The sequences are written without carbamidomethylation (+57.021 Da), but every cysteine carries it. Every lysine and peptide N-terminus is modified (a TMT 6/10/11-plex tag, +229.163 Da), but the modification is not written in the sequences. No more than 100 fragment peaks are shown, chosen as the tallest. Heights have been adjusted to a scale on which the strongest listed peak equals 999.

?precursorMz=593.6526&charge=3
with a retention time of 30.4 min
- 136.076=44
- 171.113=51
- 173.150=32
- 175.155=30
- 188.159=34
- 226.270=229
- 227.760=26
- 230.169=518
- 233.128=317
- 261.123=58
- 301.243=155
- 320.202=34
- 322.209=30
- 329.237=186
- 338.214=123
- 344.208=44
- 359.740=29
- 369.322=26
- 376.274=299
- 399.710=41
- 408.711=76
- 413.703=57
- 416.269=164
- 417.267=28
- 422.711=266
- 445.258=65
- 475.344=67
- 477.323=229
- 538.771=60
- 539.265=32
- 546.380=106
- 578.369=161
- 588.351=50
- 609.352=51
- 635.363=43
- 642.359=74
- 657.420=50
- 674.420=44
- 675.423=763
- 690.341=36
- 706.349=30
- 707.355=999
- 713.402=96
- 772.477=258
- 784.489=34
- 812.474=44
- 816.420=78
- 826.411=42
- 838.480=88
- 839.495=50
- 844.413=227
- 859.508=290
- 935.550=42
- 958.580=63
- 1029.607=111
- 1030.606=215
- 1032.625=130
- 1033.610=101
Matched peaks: 376.27: y1 +K | 477.32: y2 +T | 578.37: y3 +T | 675.42: y4 +P | 338.21: y4^2+ | 838.48: y5 +Y | 344.21: b1 +N | 445.26: b2 +T | 707.36: b4 +FD | 844.41: b5 +H | 422.71: b5^2+ | 826.41: b5-18 | 413.70: b5-18^2+ | 417.27: a2 | 816.42: a5 | 233.13: int. PY-28 | 261.12: int. PY | 136.08: imm(Y) | 230.17: cleaved tag
Rank 1: NTFDHPYPTTK
Confidence: 0.99
Bonds covered: 9 of 10; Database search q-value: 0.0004; Taxon: Homo sapiens; Neutral mass: 1777.936 Da; Order not shown by the fragments: F3-D4

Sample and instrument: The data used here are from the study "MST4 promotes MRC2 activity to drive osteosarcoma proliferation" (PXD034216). The origin of the sample is Homo sapiens. Protein digestion was performed with trypsin. Recorded with HCD fragmentation (instrument: Orbitrap Fusion).